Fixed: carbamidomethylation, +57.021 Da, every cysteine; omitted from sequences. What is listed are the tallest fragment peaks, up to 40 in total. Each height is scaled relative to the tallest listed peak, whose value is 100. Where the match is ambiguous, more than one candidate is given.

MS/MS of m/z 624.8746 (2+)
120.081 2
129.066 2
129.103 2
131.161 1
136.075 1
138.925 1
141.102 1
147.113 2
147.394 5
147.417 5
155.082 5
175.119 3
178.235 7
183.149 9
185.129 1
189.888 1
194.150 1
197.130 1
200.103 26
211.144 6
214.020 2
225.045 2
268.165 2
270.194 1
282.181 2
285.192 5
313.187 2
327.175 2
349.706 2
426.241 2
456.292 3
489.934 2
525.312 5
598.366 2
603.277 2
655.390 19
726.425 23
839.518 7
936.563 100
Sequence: GAALPLAGAAPALR
Confidence: very strong, 99%
Elemental formula: C56H97N17O15
Mass error: -0.3 ppm
Backbone bonds with an ion: 9 of 13
Source protein: Disks large homolog 5 (LOC113497825, A0A7E5VZ57)
Residues: 1678-1691
Protein's organism: Trichoplusia ni
Neutral mass: 1247.735 Da
Order taken from the database: G1-A2, P11-L13
Matched peaks:
120.081 2 unknown
129.066 2 b2
129.103 2 unknown
131.161 1 unknown
136.075 1 unknown
138.925 1 unknown
141.102 1 unknown
147.113 2 unknown
147.394 5 unknown
147.417 5 unknown
155.082 5 unknown
175.119 3 y1
178.235 7 unknown
183.149 9 int LP-CO
185.129 1 int AL
189.888 1 unknown
194.150 1 unknown
197.130 1 unknown
200.103 26 b3
211.144 6 int LP
214.020 2 unknown
225.045 2 unknown
268.165 2 unknown
270.194 1 y2-H2O
282.181 2 int ALP
285.192 5 a4
313.187 2 b4
327.175 2 unknown
349.706 2 unknown
426.241 2 unknown
456.292 3 y4
489.934 2 unknown
525.312 5 unknown
598.366 2 y6
603.277 2 unknown
655.390 19 y7
726.425 23 y8
839.518 7 y9
936.563 100 y10

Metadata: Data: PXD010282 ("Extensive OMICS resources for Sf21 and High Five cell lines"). The study covers Spodoptera frugiperda and Trichoplusia ni. Conditions of this sample: strain: High Five; material: cells; extract: tryptic peptides, high pH reversed-phase prefractionated; method: MaxQuant Andromeda peak list, HCD FTMS. Digest: trypsin. Fragment peaks have been charge-reduced to 1+ wherever their charge could be determined.